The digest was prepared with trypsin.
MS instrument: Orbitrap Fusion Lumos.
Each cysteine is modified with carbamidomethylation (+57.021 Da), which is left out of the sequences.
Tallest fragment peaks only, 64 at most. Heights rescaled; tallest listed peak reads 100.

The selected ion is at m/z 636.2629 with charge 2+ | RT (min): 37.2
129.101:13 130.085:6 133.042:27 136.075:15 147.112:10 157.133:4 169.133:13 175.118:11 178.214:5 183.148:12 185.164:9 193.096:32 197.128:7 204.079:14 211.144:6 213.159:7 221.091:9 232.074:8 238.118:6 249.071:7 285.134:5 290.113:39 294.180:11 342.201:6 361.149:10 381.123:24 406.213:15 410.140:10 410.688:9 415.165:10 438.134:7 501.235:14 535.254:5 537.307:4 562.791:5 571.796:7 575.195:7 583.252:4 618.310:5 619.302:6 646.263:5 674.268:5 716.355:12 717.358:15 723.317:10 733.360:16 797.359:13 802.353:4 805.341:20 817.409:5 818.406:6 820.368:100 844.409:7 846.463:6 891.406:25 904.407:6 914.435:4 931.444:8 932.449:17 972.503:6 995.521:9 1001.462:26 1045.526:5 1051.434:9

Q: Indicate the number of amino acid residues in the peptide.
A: Number of residues: 11.

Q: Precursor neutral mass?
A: (m/z − 1.00728) × 2 = 1270.511 Da.

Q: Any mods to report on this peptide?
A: No reportable modification.

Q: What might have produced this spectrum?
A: GYCAPGMECVK
Estimated confidence: 0.99

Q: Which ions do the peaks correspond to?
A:
- y1-H2O, 129.101
- y1-NH3, 130.085
- Imm-C(cam), 133.042
- Imm-Y, 136.075
- y1, 147.112
- a2, 193.096
- b2, 221.091
- b3, 381.123
- y3, 406.213
- y7²⁺, 410.688
- int PGME, 415.165
- y4, 535.254
- int PGMEC, 575.195
- y6, 723.317
- y7-H2O, 802.353
- y7, 820.368
- y8, 891.406
- y9, 1051.434
Likely also present: GAPLNTPVTEDR (2+), giving y1 175.118, y5 619.302, y6 716.355, y7 817.409, y8 931.444